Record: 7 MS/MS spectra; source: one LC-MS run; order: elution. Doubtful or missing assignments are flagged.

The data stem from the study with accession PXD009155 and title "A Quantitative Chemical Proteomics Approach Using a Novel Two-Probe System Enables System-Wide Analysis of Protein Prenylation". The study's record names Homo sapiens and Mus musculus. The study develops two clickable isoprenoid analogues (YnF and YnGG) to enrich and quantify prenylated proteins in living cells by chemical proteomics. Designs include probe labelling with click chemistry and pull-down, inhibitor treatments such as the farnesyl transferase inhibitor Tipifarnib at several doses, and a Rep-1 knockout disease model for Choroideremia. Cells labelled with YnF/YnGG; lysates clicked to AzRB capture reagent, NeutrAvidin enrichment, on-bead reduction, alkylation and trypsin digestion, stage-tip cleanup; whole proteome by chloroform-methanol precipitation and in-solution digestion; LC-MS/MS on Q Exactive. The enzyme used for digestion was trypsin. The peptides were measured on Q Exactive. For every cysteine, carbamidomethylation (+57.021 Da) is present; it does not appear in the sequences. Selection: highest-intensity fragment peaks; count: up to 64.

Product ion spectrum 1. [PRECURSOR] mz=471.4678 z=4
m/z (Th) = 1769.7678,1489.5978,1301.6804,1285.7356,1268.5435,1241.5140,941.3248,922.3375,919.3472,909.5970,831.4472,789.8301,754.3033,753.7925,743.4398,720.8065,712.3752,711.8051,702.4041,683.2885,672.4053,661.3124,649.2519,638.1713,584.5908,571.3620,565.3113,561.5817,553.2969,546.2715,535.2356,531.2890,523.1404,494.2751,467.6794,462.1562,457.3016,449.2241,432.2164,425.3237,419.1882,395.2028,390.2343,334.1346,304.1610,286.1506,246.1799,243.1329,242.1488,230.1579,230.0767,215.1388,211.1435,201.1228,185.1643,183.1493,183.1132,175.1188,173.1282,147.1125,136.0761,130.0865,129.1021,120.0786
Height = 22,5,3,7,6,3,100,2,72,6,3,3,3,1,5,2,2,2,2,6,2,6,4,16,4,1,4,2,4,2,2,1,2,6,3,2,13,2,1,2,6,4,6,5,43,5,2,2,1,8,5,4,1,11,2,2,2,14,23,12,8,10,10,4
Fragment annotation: y1-H2O at 129.1021, y1-NH3 at 130.0865, immonium Y at 136.0761, y1 at 147.1125, a2 at 173.1282, b2-H2O at 183.1132, b2 at 201.1228, y2 at 246.1799, y6-NH3^2 at 304.1610, y4 at 390.2343, internal PSAY at 419.1882, y5 at 553.2969, y16^3 at 561.5817, y13-H2O^2 at 683.2885, y14-H2O^2 at 711.8051, y14^2 at 720.8065, b12-H2O at 1241.5140, y17 at 1769.7678
Proposed sequence: LSLEGDHSTPPSAYGSVK and a calcium ion in place of two protons (+37.947 Da), position not fixed by the fragments
Chance of being right: 0.40
Neutral mass: 1881.842 Da

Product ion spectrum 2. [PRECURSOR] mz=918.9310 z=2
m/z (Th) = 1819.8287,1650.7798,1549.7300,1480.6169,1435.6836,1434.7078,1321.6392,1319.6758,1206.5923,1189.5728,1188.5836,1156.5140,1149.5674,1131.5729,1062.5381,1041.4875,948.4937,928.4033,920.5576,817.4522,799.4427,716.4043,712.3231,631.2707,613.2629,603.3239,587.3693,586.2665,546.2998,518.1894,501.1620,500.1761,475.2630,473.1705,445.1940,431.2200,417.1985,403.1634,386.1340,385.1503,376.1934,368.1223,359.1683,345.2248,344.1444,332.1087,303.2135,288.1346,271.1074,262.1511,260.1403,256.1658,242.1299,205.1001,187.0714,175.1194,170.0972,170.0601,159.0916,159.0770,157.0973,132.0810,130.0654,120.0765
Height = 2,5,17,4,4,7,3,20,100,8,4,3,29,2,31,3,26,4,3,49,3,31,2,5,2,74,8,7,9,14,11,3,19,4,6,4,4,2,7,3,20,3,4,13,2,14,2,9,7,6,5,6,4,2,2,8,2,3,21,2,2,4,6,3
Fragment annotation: immonium W at 159.0916, y1 at 175.1194, a2 at 260.1403, y2 at 262.1511, b2 at 288.1346, internal TN[+0.9840]D at 332.1087, internal N[+0.9840]DL at 344.1444, y3-NH3 at 359.1683, y3 at 376.1934, b3-H2O at 385.1503, b3-NH3 at 386.1340, b3 at 403.1634, internal TN[+0.9840]DL at 445.1940, y4 at 475.2630, b4-H2O at 500.1761, b4-NH3 at 501.1620, b4 at 518.1894, y5 at 546.2998, y6 at 603.3239, b5-H2O at 613.2629, b5 at 631.2707, y7 at 716.4043, y8-H2O at 799.4427, y8 at 817.4522, y9 at 948.4937, y10 at 1062.5381, y11 at 1149.5674, y12-H2O at 1188.5836, y12-NH3 at 1189.5728, y12 at 1206.5923, y13 at 1319.6758, y14 at 1434.7078, y15 at 1549.7300, y16 at 1650.7798
Proposed sequence: WTN[+0.9840]DLGSNMTIGAVNSR
Chance of being right: 0.99
Neutral mass: 1835.847 Da; Residues whose order the peaks leave open: none

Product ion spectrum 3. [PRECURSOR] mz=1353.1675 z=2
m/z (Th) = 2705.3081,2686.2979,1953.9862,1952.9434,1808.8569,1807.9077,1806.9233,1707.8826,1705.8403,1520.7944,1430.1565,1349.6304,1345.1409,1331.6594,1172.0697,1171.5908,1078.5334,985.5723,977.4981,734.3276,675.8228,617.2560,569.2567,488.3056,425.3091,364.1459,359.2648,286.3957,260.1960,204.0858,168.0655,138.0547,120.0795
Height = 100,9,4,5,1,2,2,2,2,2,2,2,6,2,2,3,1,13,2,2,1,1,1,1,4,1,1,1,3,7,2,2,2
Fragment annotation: immonium F at 120.0795, y2 at 260.1960, y3 at 359.2648, b3 at 364.1459, y4 at 488.3056, b7-H2O at 734.3276, y16^2 at 977.4981, y8 at 985.5723, y20^2 at 1171.5908, y12 at 1520.7944, y14 at 1705.8403, y15 at 1806.9233, y16 at 1953.9862, precursor at 2705.3081
Proposed sequence: FSESTTVFTGQCFIDRNGK[+42.0106]EVLK
Chance of being right: 0.35
Neutral mass: 2704.320 Da

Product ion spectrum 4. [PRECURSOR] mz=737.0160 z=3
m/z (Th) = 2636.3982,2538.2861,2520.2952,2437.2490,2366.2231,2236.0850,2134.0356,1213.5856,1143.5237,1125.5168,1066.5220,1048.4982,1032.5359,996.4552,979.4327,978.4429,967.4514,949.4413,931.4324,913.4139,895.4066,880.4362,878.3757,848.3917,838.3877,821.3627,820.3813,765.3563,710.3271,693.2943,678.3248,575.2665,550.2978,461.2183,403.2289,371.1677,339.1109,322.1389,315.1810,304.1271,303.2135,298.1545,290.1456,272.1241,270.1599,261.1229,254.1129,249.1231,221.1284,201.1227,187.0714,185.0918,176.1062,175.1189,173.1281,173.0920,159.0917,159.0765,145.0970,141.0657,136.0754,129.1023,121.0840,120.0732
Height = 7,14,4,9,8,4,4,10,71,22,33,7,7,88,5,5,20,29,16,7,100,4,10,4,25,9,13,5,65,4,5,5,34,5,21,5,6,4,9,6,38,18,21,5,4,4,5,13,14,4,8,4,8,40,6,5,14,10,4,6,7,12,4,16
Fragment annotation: internal TG-H2O at 141.0657, internal TG at 159.0765, immonium W at 159.0917, internal TV-CO at 173.1281, y1 at 175.1189, internal TV at 201.1227, internal FT-CO at 221.1284, internal FT at 249.1231, y2 at 290.1456, b2-NH3 at 298.1545, b2 at 315.1810, y3 at 403.2289, y4 at 550.2978, b5 at 678.3248, y5 at 710.3271, b6 at 765.3563, y6-H2O at 820.3813, y6-NH3 at 821.3627, y6 at 838.3877, b7-H2O at 848.3917, y7-NH3 at 878.3757, y7 at 895.4066, b8-H2O at 949.4413, b8 at 967.4514, y8-H2O at 978.4429, y8-NH3 at 979.4327, y8 at 996.4552, b9 at 1066.5220, y9-H2O at 1125.5168, y9 at 1143.5237, b10 at 1213.5856
Proposed sequence: WKFSESTTVFTGQCFIDR
Chance of being right: 0.99
Neutral mass: 2208.026 Da; Residues whose order the peaks leave open: W1-K2, F3-E5

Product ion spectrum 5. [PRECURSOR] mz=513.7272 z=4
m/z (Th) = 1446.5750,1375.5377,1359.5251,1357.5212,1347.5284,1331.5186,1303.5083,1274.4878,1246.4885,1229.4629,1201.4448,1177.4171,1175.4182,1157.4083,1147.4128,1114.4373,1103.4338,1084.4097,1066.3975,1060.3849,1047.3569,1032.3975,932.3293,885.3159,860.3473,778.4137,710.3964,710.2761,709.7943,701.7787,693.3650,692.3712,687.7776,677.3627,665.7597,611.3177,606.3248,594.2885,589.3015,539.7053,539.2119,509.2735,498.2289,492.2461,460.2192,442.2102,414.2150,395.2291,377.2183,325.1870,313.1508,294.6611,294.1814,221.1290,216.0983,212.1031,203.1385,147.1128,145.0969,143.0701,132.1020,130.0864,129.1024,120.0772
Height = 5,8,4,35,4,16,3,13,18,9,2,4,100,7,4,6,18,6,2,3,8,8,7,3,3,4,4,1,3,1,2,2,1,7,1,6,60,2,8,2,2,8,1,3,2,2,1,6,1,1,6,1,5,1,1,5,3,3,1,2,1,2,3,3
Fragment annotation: y1-H2O at 129.1024, y1-NH3 at 130.0864, y1 at 147.1128, internal PN at 212.1031, internal NT at 216.0983, y2 at 294.1814, y5-H2O^2 at 294.6611, internal PNT at 313.1508, y3-H2O at 377.2183, y3 at 395.2291, internal PNTF at 460.2192, y4-NH3 at 492.2461, y4 at 509.2735, y5-NH3 at 589.3015, y5 at 606.3248, y11-NH3^2 at 611.3177, y6 at 677.3627, y7 at 778.4137, a9 at 1032.3975, b9 at 1060.3849, b10-H2O at 1157.4083, b10 at 1175.4182, a11 at 1246.4885, b11 at 1274.4878, b12-H2O at 1357.5212, b12 at 1375.5377, b13 at 1446.5750
Proposed sequence: GADCCVLVFDVTAPNTFK with a calcium ion in place of two protons (+37.947 Da); the site is not settled
Chance of being right: 0.90
Neutral mass: 2050.880 Da

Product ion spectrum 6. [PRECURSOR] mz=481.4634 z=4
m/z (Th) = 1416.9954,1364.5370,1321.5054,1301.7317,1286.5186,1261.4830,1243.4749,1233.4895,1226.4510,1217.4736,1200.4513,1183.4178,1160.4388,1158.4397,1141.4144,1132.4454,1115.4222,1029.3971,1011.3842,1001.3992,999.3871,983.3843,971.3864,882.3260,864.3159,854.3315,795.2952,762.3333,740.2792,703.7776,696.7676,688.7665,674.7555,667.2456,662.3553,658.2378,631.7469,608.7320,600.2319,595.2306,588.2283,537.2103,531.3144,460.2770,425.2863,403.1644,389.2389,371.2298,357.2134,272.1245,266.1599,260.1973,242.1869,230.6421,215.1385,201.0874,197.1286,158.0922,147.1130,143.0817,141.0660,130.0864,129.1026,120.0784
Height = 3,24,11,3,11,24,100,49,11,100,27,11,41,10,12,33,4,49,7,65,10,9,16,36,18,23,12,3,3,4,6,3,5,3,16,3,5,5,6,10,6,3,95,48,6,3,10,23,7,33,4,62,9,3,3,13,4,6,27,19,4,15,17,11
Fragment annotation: y1-H2O at 129.1026, y1-NH3 at 130.0864, internal AA at 143.0817, y1 at 147.1130, a2 at 158.0922, internal AE at 201.0874, y4^2 at 230.6421, y2-H2O at 242.1869, y2 at 260.1973, y5^2 at 266.1599, internal AAE at 272.1245, y3-H2O at 371.2298, y3 at 389.2389, internal MAAE at 403.1644, y4 at 460.2770, y5 at 531.3144, y6 at 662.3553, b7 at 795.2952, a8 at 854.3315, b8-H2O at 864.3159, b8 at 882.3260, a9 at 1001.3992, b9-H2O at 1011.3842, b9 at 1029.3971, a10 at 1132.4454, b10 at 1160.4388, a11 at 1233.4895, b11-H2O at 1243.4749, b11 at 1261.4830
Proposed sequence: NATNVEQSFMTMAAEIK and a calcium ion in place of two protons (+37.947 Da), position not fixed by the fragments
Chance of being right: 0.90
Neutral mass: 1921.824 Da

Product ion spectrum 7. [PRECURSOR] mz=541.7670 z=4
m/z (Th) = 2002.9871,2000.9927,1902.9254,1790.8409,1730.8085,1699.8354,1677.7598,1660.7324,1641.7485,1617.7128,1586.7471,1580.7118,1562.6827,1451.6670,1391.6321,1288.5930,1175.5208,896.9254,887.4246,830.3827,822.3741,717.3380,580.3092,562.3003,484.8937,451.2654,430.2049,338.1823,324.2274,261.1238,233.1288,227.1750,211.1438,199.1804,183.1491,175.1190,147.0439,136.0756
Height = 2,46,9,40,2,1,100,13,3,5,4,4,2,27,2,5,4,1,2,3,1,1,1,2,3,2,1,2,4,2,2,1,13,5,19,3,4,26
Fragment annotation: no ion series assigned
Proposed sequence: no confident match
Neutral mass: 2163.039 Da